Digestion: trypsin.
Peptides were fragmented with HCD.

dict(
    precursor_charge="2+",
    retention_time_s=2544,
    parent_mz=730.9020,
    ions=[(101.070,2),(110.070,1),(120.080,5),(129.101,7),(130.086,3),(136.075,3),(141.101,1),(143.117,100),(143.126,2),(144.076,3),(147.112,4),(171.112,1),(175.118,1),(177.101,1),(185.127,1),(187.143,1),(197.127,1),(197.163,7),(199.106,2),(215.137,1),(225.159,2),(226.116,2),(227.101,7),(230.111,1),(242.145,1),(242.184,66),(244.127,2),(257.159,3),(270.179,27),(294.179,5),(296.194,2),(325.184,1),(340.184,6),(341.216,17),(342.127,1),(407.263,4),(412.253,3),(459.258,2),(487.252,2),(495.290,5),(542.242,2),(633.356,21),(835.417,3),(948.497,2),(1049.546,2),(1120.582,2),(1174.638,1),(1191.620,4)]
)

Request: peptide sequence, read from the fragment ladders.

A precursor at m/z 730.9020 with charge 2+ means a neutral mass of 1459.789 Da.

y series, read from the C-terminus, beginning at water plus a proton (19.018):
y1 147.112: +128.094 = K
y2 294.179: +147.067 = F
y3 407.263: +113.084 = L/I
y5 633.356: +226.093 = a gap that fits E + P (order open)
y7 835.417: +202.061 = a gap that fits A + M, or D + S (order open)
y8 948.497: +113.080 = L/I
y9 1049.546: +101.049 = T
y10 1120.582: +71.036 = A
y11 1191.620: +71.038 = A
The whole peptide (MH+) lies 269.18 above the last y ion, matching a gap that fits L/I + R (order open)

The b series goes from the N-terminus, and its starting value is a proton (1.007):
b1 171.112: +170.105 = L/I with the terminal +57.02
b2 270.179: +99.067 = V
b3 341.216: +71.037 = A
b4 412.253: +71.037 = A

So far the sequence reads [Carbamidomethyl]-LVAATL(202.061 Da)(226.093 Da)LFK, with masses in place of the unread parts. Leu and Ile weigh the same, so both are written L.

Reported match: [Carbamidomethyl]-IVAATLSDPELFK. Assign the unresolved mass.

SD accounts for the 202.061 gap (calc. 202.059).
PE accounts for the 226.093 gap (calc. 226.095).
Calculated mass 1459.792 Da; observed 1459.789 Da.

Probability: 90%
Peak labels:
* 143.12 = a1
* 242.18 = a2
* 270.18 = b2
* 633.36 = y5
* 341.22 = b3
* 129.10 = y1-H2O
* 227.10 = internal-PE
* 340.18 = internal-PEL
* 294.18 = y2
* 120.08 = immonium F
* 495.29 = b5-H2O
* 1191.62 = y11
* 147.11 = y1
* 407.26 = y3
* 412.25 = b4
* 835.42 = y7
* 130.09 = y1-NH3
* 199.11 = internal-PE-CO
* 1049.55 = y9
* 487.25 = internal-PELF
* 244.13 = internal-AAT
* 226.12 = internal-AAT-H2O
* 1120.58 = y10
* 948.50 = y8
* 197.13 = internal-TL-H2O
* 215.14 = internal-TL
* 242.15 = internal-VAA
* 342.13 = internal-DPE
* 171.11 = b1
* 187.14 = internal-TL-CO